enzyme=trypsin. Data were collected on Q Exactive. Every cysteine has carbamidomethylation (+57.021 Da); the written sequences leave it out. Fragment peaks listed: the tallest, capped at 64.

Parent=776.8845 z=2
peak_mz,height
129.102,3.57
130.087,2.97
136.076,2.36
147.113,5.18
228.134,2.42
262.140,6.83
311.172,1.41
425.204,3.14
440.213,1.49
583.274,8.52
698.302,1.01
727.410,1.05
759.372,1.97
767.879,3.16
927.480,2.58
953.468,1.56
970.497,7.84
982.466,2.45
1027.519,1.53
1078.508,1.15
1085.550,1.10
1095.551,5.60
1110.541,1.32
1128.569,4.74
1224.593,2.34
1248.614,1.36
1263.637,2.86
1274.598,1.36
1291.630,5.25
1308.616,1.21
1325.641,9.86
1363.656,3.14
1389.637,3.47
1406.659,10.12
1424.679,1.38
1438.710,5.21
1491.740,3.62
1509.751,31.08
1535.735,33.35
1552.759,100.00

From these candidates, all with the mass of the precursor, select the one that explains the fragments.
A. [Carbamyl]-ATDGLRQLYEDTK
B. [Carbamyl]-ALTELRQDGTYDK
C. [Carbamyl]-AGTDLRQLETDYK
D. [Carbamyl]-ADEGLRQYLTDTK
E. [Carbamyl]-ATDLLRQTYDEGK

[Carbamyl]-ALTELRQDGTYDK, labeled B. How many b and y ions match? 3 for A, 17 for B, 6 for C, 3 for D and 3 for E.

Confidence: 0.85
Annotated peaks:
mz,ion
129.102,y1-18
130.087,y1-17
136.076,Y immonium
147.113,y1
228.134,b2
262.140,y2
311.172,b3-18
425.204,y3
440.213,b4-18
583.274,y5
698.302,y6
727.410,b6
767.879,prec-18^2+
953.468,b8-17
970.497,b8
982.466,y8
1027.519,b9
1078.508,y9-17
1095.551,y9
1128.569,b10
1224.593,y10
1263.637,a11
1274.598,b11-17
1291.630,b11
1308.616,y11-17
1325.641,y11
1389.637,b12-17
1406.659,b12
1438.710,y12
1552.759,prec